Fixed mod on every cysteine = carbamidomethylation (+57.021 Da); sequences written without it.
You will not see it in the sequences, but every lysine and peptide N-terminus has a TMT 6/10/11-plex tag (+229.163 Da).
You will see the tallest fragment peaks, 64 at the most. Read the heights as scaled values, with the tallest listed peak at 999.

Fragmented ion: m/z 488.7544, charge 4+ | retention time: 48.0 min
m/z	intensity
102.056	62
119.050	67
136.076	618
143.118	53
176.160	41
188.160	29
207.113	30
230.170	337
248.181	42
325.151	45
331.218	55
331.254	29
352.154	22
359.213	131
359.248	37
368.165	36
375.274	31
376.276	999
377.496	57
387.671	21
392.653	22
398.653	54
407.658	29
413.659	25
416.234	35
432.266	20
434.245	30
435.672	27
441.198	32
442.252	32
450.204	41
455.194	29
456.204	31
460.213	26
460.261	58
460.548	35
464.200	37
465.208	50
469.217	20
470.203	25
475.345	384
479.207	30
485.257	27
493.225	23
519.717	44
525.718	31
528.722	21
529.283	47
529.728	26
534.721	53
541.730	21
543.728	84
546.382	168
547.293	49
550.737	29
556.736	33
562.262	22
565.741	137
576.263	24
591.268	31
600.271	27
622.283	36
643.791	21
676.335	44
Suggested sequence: ETSESSLELYAVK with a calcium ion in place of two protons (+37.947 Da) (unlocalised)
Reliability: good
Source protein: Titin (Ttn, A2ASS6)
Protein positions: 5145-5157
Organism: Mus musculus
Fragment assignments: imm. E at 102.056; imm. Y at 136.076; intact tag at 230.170; a1 at 331.218; b1 at 359.213; y1-NH3 at 359.248; y1 at 376.276; a2 at 432.266; b2-H2O at 442.252; b2 at 460.261; y2 at 475.345; b3-H2O at 529.283; y3 at 546.382; b3 at 547.293; b4 at 676.335

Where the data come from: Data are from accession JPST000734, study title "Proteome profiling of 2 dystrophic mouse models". Sample source (organism): Mus musculus. The sample: strain: C57BL/6 background; material: tibialis anterior muscle; health: mixed: healthy and Duchenne muscular dystrophy models; time: 16 weeks of age; multiplexed genotypes: wild type, mdx, mdx52 (3 mice each); fraction: IEF fraction 32. Protease for the digest: trypsin. Which instrument and fragmentation? Q Exactive and HCD.